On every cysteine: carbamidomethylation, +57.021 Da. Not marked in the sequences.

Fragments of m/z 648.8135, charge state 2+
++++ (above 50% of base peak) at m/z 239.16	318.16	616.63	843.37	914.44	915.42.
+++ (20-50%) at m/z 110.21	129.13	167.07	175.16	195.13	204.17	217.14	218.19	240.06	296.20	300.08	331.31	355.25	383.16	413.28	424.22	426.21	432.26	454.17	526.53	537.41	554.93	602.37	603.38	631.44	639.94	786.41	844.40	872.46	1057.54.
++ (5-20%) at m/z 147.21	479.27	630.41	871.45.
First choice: STGHAGGIHNW[Trp->Kynurenin]R
Assignment confidence: highly likely, 90%
Close rivals: n/a
Mods: oxidation to kynurenine on W11
Elemental formula: C54H81N21O17
Calculated monoisotopic mass: 1295.6119 Da
Precursor mass error: +0.4 ppm
Bonds covered: 7 of 11
Order not shown by the fragments: S1-T2, G7-H9, N10-W11
Peak annotations: H immonium 110.21, y1 175.16, a3 218.19, b4 383.16, a5 426.21, b5 454.17, y3 479.27, y9++ 526.53, y10++ 554.93, p-H2O++ 639.94, y6 786.41, y7 843.37, y7 isotope 844.40, y8 914.44, y8 isotope 915.42

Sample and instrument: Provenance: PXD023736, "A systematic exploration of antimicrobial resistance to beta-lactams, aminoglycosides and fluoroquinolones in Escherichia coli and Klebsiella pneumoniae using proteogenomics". The material is from Escherichia coli. The sample: material: cell pellet; medium: Mueller-Hinton II broth; time: overnight culture. The peptides result from digestion with trypsin. The instrument was Orbitrap Fusion Lumos, and the fragmentation method was HCD. The fragment scans are low resolution (about ±0.5 m/z).